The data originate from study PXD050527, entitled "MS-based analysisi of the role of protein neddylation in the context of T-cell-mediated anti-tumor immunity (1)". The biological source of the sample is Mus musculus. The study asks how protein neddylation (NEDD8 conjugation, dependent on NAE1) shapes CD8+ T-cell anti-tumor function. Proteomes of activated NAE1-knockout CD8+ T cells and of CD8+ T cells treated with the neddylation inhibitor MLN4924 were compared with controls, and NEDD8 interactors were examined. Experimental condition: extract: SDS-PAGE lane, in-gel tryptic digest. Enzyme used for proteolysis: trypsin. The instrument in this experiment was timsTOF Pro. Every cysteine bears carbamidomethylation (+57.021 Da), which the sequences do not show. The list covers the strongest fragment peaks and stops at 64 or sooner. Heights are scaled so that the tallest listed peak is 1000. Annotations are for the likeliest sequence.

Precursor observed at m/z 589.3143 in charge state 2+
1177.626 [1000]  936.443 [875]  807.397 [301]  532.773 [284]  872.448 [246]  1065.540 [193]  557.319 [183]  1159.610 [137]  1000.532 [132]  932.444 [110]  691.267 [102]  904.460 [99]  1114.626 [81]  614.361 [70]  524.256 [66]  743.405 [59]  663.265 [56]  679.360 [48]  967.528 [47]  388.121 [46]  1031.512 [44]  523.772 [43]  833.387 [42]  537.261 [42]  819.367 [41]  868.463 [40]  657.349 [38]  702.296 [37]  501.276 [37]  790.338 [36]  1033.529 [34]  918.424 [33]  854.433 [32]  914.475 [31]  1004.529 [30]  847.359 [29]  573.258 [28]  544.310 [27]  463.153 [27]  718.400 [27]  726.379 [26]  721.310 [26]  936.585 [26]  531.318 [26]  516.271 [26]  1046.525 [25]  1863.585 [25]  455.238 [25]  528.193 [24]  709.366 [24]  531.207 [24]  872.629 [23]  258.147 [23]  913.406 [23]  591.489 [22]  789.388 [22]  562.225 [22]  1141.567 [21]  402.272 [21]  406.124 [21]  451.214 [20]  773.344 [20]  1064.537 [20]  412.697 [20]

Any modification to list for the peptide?
Yes, this peptide carries oxidation on M5.

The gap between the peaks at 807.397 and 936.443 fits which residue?
Observed difference: 129.046. Matching residue: glutamate (E). Residue mass: 129.043.

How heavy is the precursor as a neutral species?
Result 1176.614 Da; calc: (m/z − 1.00728) × 2.

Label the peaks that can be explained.
y4 402.27; EM[Oxidation]EG internal 463.15; y9-H2O²⁺ 523.77; y9-NH3²⁺ 524.26; y5 531.32; y9²⁺ 532.77; prec-CH4SO²⁺ 557.32; y7-H2O 789.39; y7 807.40; b7 833.39; y8-CH4SO 872.45; y8-H2O 918.42; b8 932.44; y8 936.44; y9-CH4SO 1000.53; b9 1031.51; y9-H2O 1046.53; y9 1064.54; prec 1177.63

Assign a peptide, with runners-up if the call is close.
LKEEM[Oxidation]EGVVK, 99%